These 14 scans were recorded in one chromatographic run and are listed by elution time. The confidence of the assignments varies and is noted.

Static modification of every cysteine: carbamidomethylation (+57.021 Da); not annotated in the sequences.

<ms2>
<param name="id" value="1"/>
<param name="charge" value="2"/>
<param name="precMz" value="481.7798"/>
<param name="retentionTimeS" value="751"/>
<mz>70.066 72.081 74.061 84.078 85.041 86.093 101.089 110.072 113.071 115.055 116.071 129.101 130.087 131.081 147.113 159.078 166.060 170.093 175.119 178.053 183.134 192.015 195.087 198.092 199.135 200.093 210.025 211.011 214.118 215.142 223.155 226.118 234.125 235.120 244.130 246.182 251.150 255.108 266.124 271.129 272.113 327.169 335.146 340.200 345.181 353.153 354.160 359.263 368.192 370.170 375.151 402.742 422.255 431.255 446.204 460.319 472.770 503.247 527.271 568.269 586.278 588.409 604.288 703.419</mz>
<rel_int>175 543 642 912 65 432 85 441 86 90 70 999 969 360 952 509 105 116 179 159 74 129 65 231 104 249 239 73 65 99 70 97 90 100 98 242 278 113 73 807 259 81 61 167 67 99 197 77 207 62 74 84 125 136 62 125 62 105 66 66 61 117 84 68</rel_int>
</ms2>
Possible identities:
1. TGTDKTLVK (99%)
Molecular formula: C41H75N11O15
Error: +0.7 ppm
Matched intensity: 50%
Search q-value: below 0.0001
Fragment ions: 72.08 = immonium V, 74.06 = a1, 86.09 = immonium L/I, 129.10 = y1-H2O, 130.09 = y1-NH3, 131.08 = a2, 147.11 = y1, 159.08 = b2, 244.13 = int. DK, 246.18 = y2, 359.26 = y3, 375.15 = b4, 402.74 = y7 2+, 422.26 = y8-H2O 2+, 431.26 = y8 2+, 460.32 = y4, 472.77 = prec-H2O 2+, 503.25 = b5, 586.28 = b6-H2O, 588.41 = y5, 604.29 = b6

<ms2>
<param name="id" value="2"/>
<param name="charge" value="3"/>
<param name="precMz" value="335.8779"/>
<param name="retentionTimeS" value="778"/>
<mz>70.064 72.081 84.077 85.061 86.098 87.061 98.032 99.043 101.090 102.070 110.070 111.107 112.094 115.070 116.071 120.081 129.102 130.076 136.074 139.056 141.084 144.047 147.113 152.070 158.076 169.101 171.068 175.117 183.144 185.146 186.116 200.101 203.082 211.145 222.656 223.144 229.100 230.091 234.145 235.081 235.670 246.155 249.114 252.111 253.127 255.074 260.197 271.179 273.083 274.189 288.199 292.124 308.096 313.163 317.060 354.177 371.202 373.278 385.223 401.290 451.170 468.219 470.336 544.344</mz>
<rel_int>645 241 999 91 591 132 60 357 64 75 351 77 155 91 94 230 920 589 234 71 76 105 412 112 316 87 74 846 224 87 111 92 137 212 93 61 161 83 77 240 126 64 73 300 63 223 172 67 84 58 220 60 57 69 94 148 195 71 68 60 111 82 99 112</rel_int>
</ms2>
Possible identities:
1. NHVGKPLLK (99%)
Molecular formula: C46H80N14O11
Error: -1.2 ppm
Matched intensity: 34%
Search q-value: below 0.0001
Fragment ions: 70.06 = immonium P, 72.08 = immonium V, 86.10 = immonium L/I, 110.07 = immonium H, 129.10 = y1-H2O, 147.11 = y1, 235.08 = b2-NH3, 235.67 = y4 2+, 252.11 = b2, 260.20 = y2, 373.28 = y3, 470.34 = y4

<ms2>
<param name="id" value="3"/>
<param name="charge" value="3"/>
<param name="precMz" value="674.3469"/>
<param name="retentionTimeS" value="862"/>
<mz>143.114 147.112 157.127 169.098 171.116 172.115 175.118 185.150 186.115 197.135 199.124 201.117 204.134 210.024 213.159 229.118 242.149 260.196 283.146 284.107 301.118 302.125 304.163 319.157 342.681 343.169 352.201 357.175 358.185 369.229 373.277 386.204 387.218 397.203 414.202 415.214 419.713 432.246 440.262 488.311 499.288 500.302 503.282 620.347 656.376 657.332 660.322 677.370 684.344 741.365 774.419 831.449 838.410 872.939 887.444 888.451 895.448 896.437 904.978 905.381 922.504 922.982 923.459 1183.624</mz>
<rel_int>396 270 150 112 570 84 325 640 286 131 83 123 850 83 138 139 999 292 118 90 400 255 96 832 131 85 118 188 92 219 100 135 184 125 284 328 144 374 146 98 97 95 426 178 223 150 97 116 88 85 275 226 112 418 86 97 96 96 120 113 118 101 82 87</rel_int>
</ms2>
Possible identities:
1. IVAERPGTNSTGPGPM[+15.9949]APPR (90%)
Molecular formula: C85H141N27O28S
Error: +1.4 ppm
Matched intensity: 19%
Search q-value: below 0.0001
Fragment ions: 175.12 = y1, 213.16 = b2, 342.68 = y6 2+, 352.20 = y3-NH3, 369.23 = y3, 419.71 = y8 2+, 440.26 = y4, 620.35 = y6-CH4SO, 677.37 = y7-CH4SO, 684.34 = y6, 741.37 = y7, 774.42 = y8-CH4SO, 831.45 = y9-CH4SO, 838.41 = y8, 895.45 = y9, 896.44 = y18-NH3 2+, 1183.62 = b12

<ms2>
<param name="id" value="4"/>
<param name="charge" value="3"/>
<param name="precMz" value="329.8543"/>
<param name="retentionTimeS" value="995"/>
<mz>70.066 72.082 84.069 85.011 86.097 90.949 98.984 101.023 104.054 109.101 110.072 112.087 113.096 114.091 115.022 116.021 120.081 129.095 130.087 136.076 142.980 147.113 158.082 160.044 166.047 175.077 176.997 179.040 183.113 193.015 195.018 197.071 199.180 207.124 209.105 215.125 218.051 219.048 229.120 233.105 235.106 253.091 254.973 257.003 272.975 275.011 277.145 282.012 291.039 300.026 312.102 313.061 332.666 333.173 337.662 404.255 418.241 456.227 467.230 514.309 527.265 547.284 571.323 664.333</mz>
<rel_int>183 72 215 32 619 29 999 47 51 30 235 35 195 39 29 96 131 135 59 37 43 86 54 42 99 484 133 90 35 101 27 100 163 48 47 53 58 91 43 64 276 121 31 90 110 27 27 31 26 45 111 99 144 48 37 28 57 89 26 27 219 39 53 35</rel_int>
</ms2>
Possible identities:
1. LIPHAGSHR (90%)
Molecular formula: C43H70N16O11
Error: +0.1 ppm
Matched intensity: 25%
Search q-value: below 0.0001
Fragment ions: 70.07 = immonium P, 86.10 = immonium L/I, 110.07 = immonium H, 112.09 = immonium R-NH3, 199.18 = a2, 332.67 = y6 2+, 456.23 = y4, 514.31 = b5-H2O, 527.27 = y5, 664.33 = y6

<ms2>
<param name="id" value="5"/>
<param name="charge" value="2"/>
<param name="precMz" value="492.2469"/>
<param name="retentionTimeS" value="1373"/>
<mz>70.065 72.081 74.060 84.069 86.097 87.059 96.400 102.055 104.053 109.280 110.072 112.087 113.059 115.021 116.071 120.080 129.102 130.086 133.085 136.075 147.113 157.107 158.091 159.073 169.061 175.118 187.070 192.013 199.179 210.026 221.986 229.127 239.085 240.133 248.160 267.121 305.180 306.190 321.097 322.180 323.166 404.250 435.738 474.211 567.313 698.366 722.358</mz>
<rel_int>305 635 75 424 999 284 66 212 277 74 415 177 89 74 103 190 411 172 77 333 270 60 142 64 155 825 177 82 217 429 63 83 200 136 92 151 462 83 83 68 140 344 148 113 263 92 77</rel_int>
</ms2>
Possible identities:
1. EGVMYVGTK (99%)
Molecular formula: C43H70N10O14S
Error: -0.1 ppm
Matched intensity: 38%
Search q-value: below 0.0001
Fragment ions: 72.08 = immonium V, 74.06 = immonium T, 102.06 = a1, 104.05 = immonium M, 129.10 = y1-H2O, 130.09 = y1-NH3, 136.08 = immonium Y, 147.11 = y1, 159.07 = a2, 169.06 = b2-H2O, 187.07 = b2, 248.16 = y2, 305.18 = y3, 404.25 = y4, 567.31 = y5

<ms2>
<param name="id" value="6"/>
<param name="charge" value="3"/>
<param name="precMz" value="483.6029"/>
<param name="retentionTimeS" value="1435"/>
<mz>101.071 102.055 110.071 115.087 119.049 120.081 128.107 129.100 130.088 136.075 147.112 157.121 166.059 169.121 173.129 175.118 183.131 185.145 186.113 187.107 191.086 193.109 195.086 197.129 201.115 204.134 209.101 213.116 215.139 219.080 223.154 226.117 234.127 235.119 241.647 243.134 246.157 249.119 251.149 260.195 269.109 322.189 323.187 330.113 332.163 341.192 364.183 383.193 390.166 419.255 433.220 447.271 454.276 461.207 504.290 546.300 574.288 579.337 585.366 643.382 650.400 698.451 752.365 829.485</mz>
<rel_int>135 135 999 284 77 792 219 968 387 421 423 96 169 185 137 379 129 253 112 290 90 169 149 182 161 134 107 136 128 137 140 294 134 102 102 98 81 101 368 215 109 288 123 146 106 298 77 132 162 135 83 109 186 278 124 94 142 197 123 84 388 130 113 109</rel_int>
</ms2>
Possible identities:
1. LEM[+15.9949]ALPQPVLHGK (99%)
Molecular formula: C65H109N17O18S
Error: +0.8 ppm
Matched intensity: 34%
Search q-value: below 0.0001
Fragment ions: 101.07 = immonium Q, 102.06 = immonium E, 110.07 = immonium H, 130.09 = y1-NH3, 147.11 = y1, 187.11 = y2-NH3, 204.13 = y2, 215.14 = a2, 243.13 = b2, 332.16 = int. M[+15.9949]AL, 341.19 = y3, 390.17 = b3, 447.27 = int. PVLH, 454.28 = y4, 461.21 = b4, 504.29 = int. PVLHG, 574.29 = b5, 650.40 = y6

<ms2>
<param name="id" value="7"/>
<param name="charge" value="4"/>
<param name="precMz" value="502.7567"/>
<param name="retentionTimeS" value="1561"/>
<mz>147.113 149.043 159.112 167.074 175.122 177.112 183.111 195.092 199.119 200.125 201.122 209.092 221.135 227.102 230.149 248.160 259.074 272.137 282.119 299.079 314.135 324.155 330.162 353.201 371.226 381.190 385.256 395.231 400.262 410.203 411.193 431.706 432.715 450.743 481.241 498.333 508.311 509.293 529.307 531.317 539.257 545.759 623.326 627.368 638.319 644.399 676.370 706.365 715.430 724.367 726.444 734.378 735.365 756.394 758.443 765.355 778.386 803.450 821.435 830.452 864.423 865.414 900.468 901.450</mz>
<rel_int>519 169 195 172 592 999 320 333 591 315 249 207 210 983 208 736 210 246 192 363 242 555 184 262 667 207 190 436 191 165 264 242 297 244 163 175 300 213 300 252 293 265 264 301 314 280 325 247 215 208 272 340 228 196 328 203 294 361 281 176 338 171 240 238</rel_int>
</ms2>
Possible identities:
1. VSGHKEPEPEPPTDLFTK (99%)
Molecular formula: C90H138N22O30
Error: +1.4 ppm
Matched intensity: 34%
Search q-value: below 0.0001
Fragment ions: 147.11 = y1, 159.11 = a2, 230.15 = y2-H2O, 248.16 = y2, 282.12 = int. SGH, 314.14 = int. PTD, 324.16 = int. PEP, 381.19 = b4, 395.23 = y3, 432.72 = b8 2+, 450.74 = y8-H2O 2+, 481.24 = b9 2+, 508.31 = y4, 509.29 = b5, 545.76 = b10 2+, 638.32 = b6, 706.37 = y6-H2O, 735.37 = b7, 821.44 = y7, 864.42 = b8, 900.47 = y8-H2O, 901.45 = y8-NH3

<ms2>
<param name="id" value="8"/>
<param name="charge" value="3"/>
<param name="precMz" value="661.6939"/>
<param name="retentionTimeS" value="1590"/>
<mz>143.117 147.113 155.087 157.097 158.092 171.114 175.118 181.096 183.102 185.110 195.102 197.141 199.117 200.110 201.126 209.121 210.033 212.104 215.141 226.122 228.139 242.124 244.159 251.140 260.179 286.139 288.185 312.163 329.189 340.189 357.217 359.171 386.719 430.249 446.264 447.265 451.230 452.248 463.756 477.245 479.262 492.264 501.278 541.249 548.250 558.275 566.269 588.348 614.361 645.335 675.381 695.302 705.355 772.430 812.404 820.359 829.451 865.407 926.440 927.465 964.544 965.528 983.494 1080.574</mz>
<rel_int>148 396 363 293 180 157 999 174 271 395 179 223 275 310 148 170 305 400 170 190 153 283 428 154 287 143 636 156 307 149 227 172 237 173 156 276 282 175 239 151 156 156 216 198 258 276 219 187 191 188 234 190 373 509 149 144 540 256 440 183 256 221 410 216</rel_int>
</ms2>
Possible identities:
1. KVQFSALEPGPGPSAQTIR (90%)
Molecular formula: C88H143N25O27
Error: +0.7 ppm
Matched intensity: 28%
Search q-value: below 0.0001
Fragment ions: 158.09 = y1-NH3, 175.12 = y1, 212.10 = int. GPG, 329.19 = y6-H2O 2+, 386.72 = y7 2+, 452.25 = b8 2+, 463.76 = y9 2+, 492.26 = y10 2+, 588.35 = y5, 675.38 = y6, 772.43 = y7, 829.45 = y8, 965.53 = y10-H2O, 1080.57 = y11

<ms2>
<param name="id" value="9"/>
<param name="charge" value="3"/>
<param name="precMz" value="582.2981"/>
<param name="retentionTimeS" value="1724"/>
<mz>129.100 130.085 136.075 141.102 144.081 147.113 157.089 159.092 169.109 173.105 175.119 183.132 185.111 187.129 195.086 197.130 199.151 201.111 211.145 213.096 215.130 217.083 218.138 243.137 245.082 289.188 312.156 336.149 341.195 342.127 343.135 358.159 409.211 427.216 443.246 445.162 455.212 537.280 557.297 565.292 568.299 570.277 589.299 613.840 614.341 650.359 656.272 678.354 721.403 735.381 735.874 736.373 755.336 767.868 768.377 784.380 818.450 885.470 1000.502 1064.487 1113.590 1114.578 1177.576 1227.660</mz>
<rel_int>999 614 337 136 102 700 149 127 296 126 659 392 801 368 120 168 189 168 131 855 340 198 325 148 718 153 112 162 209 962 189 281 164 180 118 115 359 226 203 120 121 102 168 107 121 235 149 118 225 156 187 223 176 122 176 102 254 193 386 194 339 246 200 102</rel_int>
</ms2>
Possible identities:
1. IPDEIIDM[+15.9949]VREEAAK (90%)
Molecular formula: C74H125N19O27S
Error: +0.7 ppm
Matched intensity: 26%
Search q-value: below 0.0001
Fragment ions: 130.09 = y1-NH3, 147.11 = y1, 211.15 = b2, 289.19 = y3, 427.22 = a4, 455.21 = b4, 557.30 = y10-CH4SO 2+, 568.30 = b5, 589.30 = y10 2+, 735.87 = y13-CH4SO 2+, 736.37 = y13-CH4SO 2+ isotope, 767.87 = y13 2+, 768.38 = y13 2+ isotope, 1000.50 = y9-CH4SO, 1064.49 = y9, 1113.59 = y10-CH4SO, 1177.58 = y10

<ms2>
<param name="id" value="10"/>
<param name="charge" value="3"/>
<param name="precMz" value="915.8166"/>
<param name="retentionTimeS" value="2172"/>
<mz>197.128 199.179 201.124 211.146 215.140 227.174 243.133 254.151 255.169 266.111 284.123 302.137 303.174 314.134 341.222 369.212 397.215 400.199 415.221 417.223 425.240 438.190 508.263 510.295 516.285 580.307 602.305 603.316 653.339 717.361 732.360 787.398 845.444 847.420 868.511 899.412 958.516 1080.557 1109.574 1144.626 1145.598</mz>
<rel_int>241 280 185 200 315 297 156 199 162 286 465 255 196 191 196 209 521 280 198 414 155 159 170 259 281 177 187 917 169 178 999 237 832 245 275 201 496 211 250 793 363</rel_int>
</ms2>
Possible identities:
1. EATLILARPDAYSSLGELLESVNQR (90%)
Molecular formula: C119H197N33O41
Error: -2.4 ppm
Matched intensity: 63%
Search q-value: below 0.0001
Fragment ions: 197.13 = int. TL-H2O, 199.18 = int. LI-CO, 201.12 = int. SL, 215.14 = int. TL, 227.17 = int. LI, 243.13 = int. EL, 284.12 = b3-H2O, 302.14 = b3, 303.17 = y2, 397.22 = b4-H2O, 400.20 = y3-NH3, 415.22 = b4, 417.22 = y3, 510.30 = b5-H2O, 516.29 = y4, 603.32 = y5, 732.36 = y6, 845.44 = y7, 868.51 = b8, 958.52 = y8, 1109.57 = y20 2+

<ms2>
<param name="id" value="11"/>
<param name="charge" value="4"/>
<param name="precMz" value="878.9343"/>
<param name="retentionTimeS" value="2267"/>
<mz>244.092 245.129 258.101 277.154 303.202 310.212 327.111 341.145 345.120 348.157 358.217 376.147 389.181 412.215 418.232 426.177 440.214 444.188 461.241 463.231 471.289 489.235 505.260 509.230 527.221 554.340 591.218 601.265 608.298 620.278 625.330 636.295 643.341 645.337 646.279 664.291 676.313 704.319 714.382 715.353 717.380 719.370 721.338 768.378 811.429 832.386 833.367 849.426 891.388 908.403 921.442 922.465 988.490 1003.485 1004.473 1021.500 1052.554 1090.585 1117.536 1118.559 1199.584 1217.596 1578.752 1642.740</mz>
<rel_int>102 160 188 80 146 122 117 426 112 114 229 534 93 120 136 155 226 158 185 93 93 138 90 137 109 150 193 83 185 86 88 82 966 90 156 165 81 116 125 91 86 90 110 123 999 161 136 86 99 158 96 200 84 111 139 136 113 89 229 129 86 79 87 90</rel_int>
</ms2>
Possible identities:
1. LGDNTYPFLLTFPDYLPCSVM[+15.9949]LQPAPQDVGK (90%)
Molecular formula: C161H242N36O48S2
Error: +1.1 ppm
Matched intensity: 61%
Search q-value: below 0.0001
Fragment ions: 244.09 = int. QD, 245.13 = int. PF, 277.15 = int. YL, 303.20 = y3, 327.11 = int. PCS-H2O, 341.15 = int. PQD, 345.12 = int. PCS, 376.15 = int. PDY, 418.23 = y4, 440.21 = int. PQDV, 444.19 = int. PCSV, 461.24 = y9-H2O 2+, 489.24 = int. PDYL, 625.33 = y6-H2O, 636.30 = a6, 643.34 = y6, 646.28 = b6-H2O, 664.29 = b6, 714.38 = y7, 811.43 = y8, 891.39 = b8-NH3, 908.40 = b8, 922.47 = y9-NH3, 1003.49 = b9-H2O, 1004.47 = b9-NH3, 1021.50 = b9, 1052.55 = y10, 1117.54 = b10-NH3, 1217.60 = b11-H2O

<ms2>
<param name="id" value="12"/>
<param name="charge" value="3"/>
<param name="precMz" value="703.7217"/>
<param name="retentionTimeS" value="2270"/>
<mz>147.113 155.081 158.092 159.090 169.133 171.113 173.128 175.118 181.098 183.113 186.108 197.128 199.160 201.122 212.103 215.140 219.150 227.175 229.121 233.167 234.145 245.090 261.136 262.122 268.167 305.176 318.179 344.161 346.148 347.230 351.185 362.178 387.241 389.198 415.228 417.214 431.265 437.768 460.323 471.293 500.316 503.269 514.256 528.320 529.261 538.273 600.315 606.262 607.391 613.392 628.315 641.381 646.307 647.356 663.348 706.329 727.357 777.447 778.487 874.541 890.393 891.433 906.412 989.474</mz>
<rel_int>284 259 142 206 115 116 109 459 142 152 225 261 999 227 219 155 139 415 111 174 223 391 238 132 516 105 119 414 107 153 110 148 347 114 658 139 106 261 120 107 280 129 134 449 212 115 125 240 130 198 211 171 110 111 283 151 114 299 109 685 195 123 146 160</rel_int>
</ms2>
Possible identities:
1. M[+15.9949]LTPM[+15.9949]VAGGVVFPGLFLLSK (90%)
Molecular formula: C99H161N21O25S2
Error: +0.9 ppm
Matched intensity: 21%
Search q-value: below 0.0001
Fragment ions: 147.11 = y1, 197.13 = b2-CH4SO, 234.15 = y2, 344.16 = b3-H2O, 347.23 = y3, 362.18 = b3, 437.77 = y8 2+, 606.26 = b5, 607.39 = y5, 874.54 = y8, 989.47 = b10

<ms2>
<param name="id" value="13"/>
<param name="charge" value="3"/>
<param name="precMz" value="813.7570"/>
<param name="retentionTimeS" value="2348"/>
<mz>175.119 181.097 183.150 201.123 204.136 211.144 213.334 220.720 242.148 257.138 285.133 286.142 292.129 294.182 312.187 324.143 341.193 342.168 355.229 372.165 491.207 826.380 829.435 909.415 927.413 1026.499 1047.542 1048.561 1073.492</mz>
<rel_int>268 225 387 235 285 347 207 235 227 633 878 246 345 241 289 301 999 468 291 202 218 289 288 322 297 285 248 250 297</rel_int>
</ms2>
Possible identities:
1. HFSPEDLTVKVLEDFVEIHGK (90%)
Molecular formula: C112H171N27O34
Error: +0.4 ppm
Matched intensity: 45%
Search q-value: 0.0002
Fragment ions: 201.12 = int. TV, 204.14 = y2, 257.14 = a2, 285.13 = b2, 341.19 = y3, 372.17 = b3, 826.38 = b7, 909.42 = b8-H2O, 927.41 = b8, 1026.50 = b9

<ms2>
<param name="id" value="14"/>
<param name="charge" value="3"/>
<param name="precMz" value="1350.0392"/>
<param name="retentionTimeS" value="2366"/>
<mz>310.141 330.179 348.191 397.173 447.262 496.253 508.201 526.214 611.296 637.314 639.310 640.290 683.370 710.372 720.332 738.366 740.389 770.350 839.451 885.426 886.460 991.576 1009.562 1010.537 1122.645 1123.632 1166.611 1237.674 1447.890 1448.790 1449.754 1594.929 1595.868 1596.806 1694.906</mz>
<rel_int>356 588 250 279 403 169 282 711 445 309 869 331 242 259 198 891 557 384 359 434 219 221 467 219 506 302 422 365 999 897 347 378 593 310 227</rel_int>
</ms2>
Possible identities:
1. LFSVQPDSLLEDCLVPPDSEIVFPLDIGIVGHVAQTK (60%)
Fragment ions: 330.18 = b3-H2O, 348.19 = b3, 683.37 = y6, 740.39 = y7, 770.35 = b7-NH3, 839.45 = y8, 1009.56 = y10, 1122.65 = y11, 1166.61 = y22 2+, 1237.67 = y12

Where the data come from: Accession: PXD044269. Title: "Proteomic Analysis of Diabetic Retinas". Source species: Mus musculus. Sample conditions: strain: C57BL/6J; material: retina; extract: global proteome (no glycan enrichment). The protease used was trypsin. Analysis was carried out on LTQ Orbitrap Velos.